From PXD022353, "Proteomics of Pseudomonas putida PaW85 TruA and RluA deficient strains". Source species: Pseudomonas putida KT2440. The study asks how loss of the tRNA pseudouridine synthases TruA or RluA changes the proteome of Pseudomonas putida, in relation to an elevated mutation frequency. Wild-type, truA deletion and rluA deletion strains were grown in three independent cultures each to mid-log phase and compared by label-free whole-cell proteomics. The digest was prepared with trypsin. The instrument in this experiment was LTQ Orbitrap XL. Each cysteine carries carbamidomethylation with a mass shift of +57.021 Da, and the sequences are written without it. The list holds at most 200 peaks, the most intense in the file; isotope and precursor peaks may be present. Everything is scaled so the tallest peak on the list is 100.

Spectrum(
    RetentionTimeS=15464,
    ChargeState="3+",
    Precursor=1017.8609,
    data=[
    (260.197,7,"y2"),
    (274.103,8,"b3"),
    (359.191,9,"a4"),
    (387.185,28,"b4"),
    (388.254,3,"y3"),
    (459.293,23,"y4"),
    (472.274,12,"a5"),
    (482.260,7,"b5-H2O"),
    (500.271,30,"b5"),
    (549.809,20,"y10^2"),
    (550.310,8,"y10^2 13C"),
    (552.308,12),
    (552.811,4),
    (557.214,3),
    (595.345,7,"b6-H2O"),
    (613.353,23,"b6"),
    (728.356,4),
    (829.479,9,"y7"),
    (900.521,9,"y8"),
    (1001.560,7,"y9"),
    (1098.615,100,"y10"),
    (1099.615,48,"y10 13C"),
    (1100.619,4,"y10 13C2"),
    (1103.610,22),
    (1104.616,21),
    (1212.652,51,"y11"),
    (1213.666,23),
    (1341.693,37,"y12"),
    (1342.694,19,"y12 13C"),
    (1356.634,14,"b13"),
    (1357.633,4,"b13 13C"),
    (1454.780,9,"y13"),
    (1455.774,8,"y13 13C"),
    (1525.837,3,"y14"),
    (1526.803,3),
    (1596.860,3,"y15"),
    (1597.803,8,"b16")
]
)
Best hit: GTDILLGGNWEAEVAALENPTAEQIAQIK [0.99]
Modifications: none
Mass error: +1.6 ppm
Explained intensity: 85%
Bond coverage: 17 of 28
Protein's organism: Pseudomonas putida
Neutral mass: 3050.561 Da